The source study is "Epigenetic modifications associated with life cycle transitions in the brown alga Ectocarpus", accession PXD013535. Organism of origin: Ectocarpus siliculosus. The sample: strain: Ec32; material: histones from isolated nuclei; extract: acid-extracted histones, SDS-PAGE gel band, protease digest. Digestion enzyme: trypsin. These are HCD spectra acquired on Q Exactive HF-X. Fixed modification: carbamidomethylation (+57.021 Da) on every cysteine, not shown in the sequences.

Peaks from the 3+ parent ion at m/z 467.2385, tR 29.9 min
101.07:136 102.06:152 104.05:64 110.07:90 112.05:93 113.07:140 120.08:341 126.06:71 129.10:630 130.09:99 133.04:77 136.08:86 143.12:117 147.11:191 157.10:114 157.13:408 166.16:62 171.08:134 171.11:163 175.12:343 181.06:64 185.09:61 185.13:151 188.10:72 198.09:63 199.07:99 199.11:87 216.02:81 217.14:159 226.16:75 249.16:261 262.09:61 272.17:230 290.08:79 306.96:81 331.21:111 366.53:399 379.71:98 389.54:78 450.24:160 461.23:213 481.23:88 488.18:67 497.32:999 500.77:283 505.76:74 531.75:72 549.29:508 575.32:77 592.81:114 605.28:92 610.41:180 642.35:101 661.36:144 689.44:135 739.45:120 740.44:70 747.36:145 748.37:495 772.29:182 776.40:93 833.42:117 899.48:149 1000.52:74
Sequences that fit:
  QSSPTCELPKPR [0.99]
Mods: only the fixed ones
Chemical formula: C58H98N18O20S
Monoisotopic mass: 1398.6925 Da
Error: +0.8 ppm
Matched intensity: 46%
Bonds covered: 9 of 11
Organism: Ectocarpus siliculosus
Peak annotations: 175.12: y1 +R, 272.17: y2 +P, 497.32: y4 +PK, 249.16: y4(2+), 610.41: y5 +L, 739.45: y6 +E, 899.48: y7 +C, 450.24: y7(2+), 1000.52: y8 +T, 500.77: y8(2+), 549.29: y9(2+) +P, 366.53: y9(3+), 592.81: y10(2+) +S, 198.09: b2-H2O, 199.07: b2-NH3, 772.29: b7-H2O, 101.07: a1, 188.10: a2, 461.23: parent-H2O(3+), 488.18: PTCE internal, 102.06: imm E, 133.04: imm C(cam)